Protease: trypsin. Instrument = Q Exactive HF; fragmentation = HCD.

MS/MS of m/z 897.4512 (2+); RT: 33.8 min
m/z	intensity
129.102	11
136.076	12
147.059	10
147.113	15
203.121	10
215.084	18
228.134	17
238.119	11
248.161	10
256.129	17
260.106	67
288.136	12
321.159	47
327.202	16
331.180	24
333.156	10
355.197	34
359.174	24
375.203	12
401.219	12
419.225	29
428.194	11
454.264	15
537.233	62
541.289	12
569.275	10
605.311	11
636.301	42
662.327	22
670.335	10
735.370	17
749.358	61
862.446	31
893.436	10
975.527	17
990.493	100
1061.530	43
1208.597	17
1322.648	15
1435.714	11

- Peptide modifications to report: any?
  Yes. To be listed: propionamide on C16.

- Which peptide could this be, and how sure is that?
  - AGMVLNFAPSAVVSEC[Propionamide]K (very likely, 90%)

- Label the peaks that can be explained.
  * 990.493 = y9
* 260.106 = b3
* 537.233 = y4
* 321.159 = y2
* 1061.530 = y10
* 636.301 = y5
* 355.197 = PSAV internal
* 331.180 = a4
* 359.174 = b4
* 228.134 = LN internal
* 735.370 = y6
* 256.129 = APS internal
* 1208.597 = y11
* 327.202 = VLN internal
* 1322.648 = y12
* 454.264 = PSAVV internal
* 147.113 = y1
* 375.203 = LNF internal
* 401.219 = GMVL internal
* 288.136 = GMV internal
* 238.119 = APS-H2O internal
* 1435.714 = y13
* 129.102 = y1-H2O
* 333.156 = NFA internal
* 569.275 = b6-NH3
* 893.436 = y8

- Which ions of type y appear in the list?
  y1, y2, y4, y5, y6, y8, y9, y10, y11, y12 and y13.

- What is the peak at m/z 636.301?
  Assignment for m/z 636.301: y5, i.e. the last 5 residues (VSECK), charge 1+.

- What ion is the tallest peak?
  That peak, m/z 990.493, is y9: the last 9 residues (PSAVVSECK), charge 1+.